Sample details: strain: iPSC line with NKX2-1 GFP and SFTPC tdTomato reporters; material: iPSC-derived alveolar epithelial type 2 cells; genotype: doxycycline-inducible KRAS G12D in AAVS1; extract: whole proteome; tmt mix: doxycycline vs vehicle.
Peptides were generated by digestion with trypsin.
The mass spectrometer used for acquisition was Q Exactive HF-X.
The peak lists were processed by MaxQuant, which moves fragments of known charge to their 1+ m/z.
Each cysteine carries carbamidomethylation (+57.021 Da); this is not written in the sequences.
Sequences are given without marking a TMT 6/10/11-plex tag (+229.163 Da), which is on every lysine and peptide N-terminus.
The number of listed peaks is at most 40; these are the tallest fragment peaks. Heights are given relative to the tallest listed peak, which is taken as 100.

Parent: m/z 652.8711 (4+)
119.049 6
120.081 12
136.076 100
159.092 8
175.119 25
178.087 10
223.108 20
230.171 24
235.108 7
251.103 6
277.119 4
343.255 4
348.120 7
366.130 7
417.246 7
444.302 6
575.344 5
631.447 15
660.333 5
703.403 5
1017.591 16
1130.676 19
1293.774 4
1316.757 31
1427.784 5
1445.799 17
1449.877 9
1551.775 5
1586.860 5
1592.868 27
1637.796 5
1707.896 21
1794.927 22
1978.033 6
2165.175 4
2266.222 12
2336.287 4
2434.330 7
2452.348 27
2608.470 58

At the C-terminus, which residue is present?
R = arginine.

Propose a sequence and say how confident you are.
1) LTMQNLNDRLASYLDKVR: high, 85%
2) ITMQNLNDRLASYLDKVR: very low, 15%
The I/L forms fit the peaks equally well.

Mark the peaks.
136.076 = Imm-Y, 175.119 = y(1), 230.171 = tag ion, 343.255 = b(1), 444.302 = b(2), 575.344 = b(3), 631.447 = y(3), 703.403 = b(4), 1293.774 = y(9), 1449.877 = y(10), 1586.860 = b(12), 1978.033 = b(15), 2165.175 = y(16), 2266.222 = y(17), 2608.470 = parent